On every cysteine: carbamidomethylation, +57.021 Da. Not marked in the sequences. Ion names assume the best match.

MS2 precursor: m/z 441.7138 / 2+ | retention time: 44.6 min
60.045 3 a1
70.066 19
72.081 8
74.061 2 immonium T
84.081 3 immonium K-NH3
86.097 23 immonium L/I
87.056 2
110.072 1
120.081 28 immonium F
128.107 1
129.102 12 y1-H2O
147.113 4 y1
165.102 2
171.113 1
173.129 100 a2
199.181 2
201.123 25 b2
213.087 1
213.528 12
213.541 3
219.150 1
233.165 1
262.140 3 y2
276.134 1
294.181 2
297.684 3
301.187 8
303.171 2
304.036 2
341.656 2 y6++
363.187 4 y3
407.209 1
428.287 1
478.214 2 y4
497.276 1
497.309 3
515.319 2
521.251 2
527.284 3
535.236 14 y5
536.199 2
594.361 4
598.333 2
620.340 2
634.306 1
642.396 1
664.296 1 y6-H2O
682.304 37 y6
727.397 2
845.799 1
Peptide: SLFGDTDK (0.99)
Chemical formula: C38H59N9O15; Intensity explained: 72%; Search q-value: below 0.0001; From protein: Triosephosphate isomerase (CNAG_02035, J9VT31); Residues: 99-106; Order taken from the database: S1-L2
Another precursor seems to contribute: SIKVSPDPPVPGK (3+, m/z 440.92): y3 301.187, b4 428.287, y5 497.309, b5 515.319, y6 594.361, b7 727.397

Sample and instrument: The specimen is from Cryptococcus neoformans VNI. The sample: strain: clinical isolate 2807 (VNI); material: cytoplasmic protein extract of yeast cells; medium: minimal medium. The proteins had been digested by trypsin. Instrument used: Q Exactive HF.